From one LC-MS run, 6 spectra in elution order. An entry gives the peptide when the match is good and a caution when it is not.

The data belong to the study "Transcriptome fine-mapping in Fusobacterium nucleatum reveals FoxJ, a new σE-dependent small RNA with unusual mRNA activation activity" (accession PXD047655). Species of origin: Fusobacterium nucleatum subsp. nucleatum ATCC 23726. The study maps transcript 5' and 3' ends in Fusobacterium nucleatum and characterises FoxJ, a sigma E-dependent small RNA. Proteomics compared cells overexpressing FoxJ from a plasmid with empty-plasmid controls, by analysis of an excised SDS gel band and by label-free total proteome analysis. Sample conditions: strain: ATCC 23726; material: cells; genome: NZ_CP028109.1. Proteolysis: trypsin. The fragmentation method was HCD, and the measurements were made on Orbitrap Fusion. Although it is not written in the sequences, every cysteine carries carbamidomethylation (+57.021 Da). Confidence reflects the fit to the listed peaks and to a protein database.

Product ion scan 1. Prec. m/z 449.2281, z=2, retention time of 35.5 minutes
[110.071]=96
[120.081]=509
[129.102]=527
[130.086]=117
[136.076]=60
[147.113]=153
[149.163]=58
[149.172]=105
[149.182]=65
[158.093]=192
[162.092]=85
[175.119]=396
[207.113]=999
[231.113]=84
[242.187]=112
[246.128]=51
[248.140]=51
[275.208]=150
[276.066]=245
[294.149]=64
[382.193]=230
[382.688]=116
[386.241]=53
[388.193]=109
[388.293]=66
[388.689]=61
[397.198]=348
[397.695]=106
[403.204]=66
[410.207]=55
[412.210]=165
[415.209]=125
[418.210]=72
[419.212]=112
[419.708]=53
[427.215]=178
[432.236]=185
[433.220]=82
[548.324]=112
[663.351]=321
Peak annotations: 147.113 = y1, 275.208 = y2, 388.293 = y3, 548.324 = y4, 663.351 = y5, 129.102 = y1-H2O, 130.086 = y1-NH3, 397.198 = y6-NH3++, 207.113 = a2, 242.187 = int. LK, 276.066 = int. N[+0.9840]C, 120.081 = imm(F)
Match: SFN[+0.9840]CLKK
Chance of being right: 99%
Monoisotopic mass: 896.4426 Da | Protein: DNA-directed RNA polymerase subunit alpha (rpoA, Q8RE44) | Neutral mass: 896.442 Da

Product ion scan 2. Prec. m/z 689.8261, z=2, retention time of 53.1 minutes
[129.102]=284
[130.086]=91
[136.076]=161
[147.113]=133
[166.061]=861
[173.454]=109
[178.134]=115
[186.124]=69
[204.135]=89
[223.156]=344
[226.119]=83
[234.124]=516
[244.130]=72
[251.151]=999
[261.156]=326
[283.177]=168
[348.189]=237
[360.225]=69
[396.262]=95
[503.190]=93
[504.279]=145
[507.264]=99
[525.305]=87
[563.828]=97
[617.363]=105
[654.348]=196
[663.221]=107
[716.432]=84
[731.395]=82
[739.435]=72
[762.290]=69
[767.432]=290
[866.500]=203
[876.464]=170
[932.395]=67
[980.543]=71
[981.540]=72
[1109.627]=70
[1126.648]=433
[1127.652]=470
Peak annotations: 147.113 = y1, 204.135 = y2, 261.156 = y3, 348.189 = y4, 504.279 = y6, 617.363 = y7, 716.432 = y8, 876.464 = y9, 507.264 = y10++, 503.190 = b4, 663.221 = b5, 762.290 = b6, 932.395 = b8, 129.102 = y1-H2O, 130.086 = y1-NH3, 186.124 = y2-H2O, 244.130 = y3-NH3, 136.076 = imm(Y)
Match: N[+0.9840]SYHCVIGVSGGK
Chance of being right: 95%
Monoisotopic mass: 1377.6347 Da | Protein: N-acetyl sugar amidotransferase (HMPREF0397_1941, D5RFF6) | Neutral mass: 1377.638 Da

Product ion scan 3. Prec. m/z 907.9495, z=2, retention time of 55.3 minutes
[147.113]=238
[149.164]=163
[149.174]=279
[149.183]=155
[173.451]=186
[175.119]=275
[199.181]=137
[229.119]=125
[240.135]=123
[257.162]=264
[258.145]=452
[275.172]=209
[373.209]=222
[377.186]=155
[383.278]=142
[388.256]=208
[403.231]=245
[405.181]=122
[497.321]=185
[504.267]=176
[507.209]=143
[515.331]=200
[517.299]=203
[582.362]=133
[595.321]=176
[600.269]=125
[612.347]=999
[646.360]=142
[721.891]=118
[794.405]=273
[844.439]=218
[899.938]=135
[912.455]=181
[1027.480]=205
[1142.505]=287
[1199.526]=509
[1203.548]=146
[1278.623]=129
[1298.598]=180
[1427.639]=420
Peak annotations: 147.113 = y1, 275.172 = y2, 388.256 = y3, 517.299 = y4, 1203.548 = y11, 383.278 = b3, 497.321 = b4, 612.347 = b5, 912.455 = b8, 1027.480 = b9, 1142.505 = b10, 1199.526 = b11, 600.269 = b11++, 1298.598 = b12, 1427.639 = b13, 257.162 = y2-H2O, 258.145 = y2-NH3, 595.321 = b5-NH3, 229.119 = int. VE
Match: RILNN[+0.9840]GQDDDGVELQK
Chance of being right: 99%
Monoisotopic mass: 1813.8806 Da | Protein: ATP-dependent Clp protease ATP-binding subunit ClpX (clpX, Q8RHJ9) | Neutral mass: 1813.884 Da

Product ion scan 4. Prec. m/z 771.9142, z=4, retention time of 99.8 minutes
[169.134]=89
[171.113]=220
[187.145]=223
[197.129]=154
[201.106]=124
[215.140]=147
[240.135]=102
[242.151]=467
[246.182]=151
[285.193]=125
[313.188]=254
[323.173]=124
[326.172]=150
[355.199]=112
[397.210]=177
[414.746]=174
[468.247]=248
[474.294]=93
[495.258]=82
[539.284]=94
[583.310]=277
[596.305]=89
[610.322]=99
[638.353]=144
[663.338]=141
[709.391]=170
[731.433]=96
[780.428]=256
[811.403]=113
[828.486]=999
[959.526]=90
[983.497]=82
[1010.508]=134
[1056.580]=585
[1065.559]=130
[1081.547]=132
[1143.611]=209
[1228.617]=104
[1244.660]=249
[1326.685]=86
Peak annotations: 246.182 = y2, 474.294 = y4, 731.433 = y7, 828.486 = y8, 414.746 = y8++, 959.526 = y9, 1056.580 = y10, 1143.611 = y11, 1244.660 = y12, 171.113 = b2, 242.151 = b3, 313.188 = b4, 638.353 = b7, 709.391 = b8, 780.428 = b9, 285.193 = a4, 169.134 = int. PV-CO, 187.145 = int. TI-CO, 197.129 = int. PV, 215.140 = int. TI, 240.135 = int. AAP, 326.172 = int. PVE, 355.199 = int. PGSI, 397.210 = int. APVE, 468.247 = int. PVEAA, 583.310 = int. PGSILD
Match: VAAAPVEAAP[+15.9949]AATATTGGTTITSPMPGSILDVK at M+2
Chance of being right: 90%
Monoisotopic mass: 3081.5904 Da | Protein: Putative glutaconyl-CoA decarboxylase subunit gamma (HMPREF0397_0762, D5RC27) | Neutral mass: 3083.628 Da (M+2 peak)

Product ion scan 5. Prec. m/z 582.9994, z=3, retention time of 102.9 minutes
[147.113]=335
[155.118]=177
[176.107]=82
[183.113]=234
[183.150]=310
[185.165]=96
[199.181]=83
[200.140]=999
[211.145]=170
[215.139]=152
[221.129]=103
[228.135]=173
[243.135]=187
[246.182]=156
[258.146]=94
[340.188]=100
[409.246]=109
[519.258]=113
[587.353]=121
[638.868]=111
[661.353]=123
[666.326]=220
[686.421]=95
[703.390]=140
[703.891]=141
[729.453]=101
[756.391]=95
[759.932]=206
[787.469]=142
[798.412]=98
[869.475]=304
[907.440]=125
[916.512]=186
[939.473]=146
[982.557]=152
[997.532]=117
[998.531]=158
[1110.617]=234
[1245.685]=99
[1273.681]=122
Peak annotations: 147.113 = y1, 246.182 = y2, 409.246 = y3, 638.868 = y10++, 703.390 = y11++, 759.932 = y12++, 228.135 = b2, 200.140 = a2, 703.891 = y11++ M+1
Match: NLLEIRDLEIQYVK at M+1
Chance of being right: 90%
Monoisotopic mass: 1744.9723 Da | Protein: ABC transporter, ATP-binding protein (oppD2, D5RBV0) | Neutral mass: 1745.976 Da (M+1 peak)

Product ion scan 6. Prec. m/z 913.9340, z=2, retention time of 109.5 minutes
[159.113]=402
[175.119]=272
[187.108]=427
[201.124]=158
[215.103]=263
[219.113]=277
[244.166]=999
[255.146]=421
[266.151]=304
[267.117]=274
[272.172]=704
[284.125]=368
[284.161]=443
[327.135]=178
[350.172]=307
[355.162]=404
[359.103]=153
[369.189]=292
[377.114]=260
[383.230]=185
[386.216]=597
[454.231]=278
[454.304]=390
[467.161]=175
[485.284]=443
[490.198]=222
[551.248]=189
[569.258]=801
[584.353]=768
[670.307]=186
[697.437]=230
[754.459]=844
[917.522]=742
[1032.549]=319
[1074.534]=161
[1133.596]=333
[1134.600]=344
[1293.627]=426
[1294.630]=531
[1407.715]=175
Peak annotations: 244.166 = y2, 454.304 = y4, 1074.534 = y8, 187.108 = b2, 350.172 = b3, 159.113 = a2
Match: SVYMGDVYYYMPIPK at M+1
Chance of being right: 75%
Also possible: another sequence or form [25%]
Neutral mass: 1825.853 Da (M+1 peak)